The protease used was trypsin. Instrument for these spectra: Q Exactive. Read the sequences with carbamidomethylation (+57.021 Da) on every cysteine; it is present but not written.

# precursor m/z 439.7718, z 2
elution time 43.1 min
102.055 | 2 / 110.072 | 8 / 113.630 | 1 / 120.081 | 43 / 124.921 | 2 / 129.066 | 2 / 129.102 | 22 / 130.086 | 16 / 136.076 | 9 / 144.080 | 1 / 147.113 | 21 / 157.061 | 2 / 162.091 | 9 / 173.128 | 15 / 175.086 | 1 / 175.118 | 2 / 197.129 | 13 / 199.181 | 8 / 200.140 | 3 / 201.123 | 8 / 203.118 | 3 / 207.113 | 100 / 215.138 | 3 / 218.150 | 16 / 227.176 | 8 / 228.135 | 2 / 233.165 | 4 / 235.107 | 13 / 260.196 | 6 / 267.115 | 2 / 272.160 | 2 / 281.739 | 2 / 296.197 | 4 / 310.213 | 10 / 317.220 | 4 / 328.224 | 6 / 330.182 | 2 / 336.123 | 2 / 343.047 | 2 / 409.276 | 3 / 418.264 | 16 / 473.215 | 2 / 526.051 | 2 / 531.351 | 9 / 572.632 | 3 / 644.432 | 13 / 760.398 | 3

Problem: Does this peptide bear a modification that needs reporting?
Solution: The answer is no.

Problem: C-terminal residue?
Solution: The residue is lysine (K).

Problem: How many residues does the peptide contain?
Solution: Residues: 8.

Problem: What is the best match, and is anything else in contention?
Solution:
1. SFLITVAK 0.99

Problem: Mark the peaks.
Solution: imm(F) = 120.08; y1-18 = 129.10; y1-17 = 130.09; y1 = 147.11; int. IT-18 = 197.13; int. LI-28 = 199.18; y2-18 = 200.14; y2-17 = 201.12; a2 = 207.11; int. IT = 215.14; y2 = 218.15; int. LI = 227.18; b2 = 235.11; int. TVA = 272.16; int. LIT-18 = 310.21; y3 = 317.22; int. LIT = 328.22; b3-18 = 330.18; y4 = 418.26; y5 = 531.35; y6 = 644.43

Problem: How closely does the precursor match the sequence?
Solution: The calculated m/z equals 439.7709; accordingly, the error equals +2.0 ppm.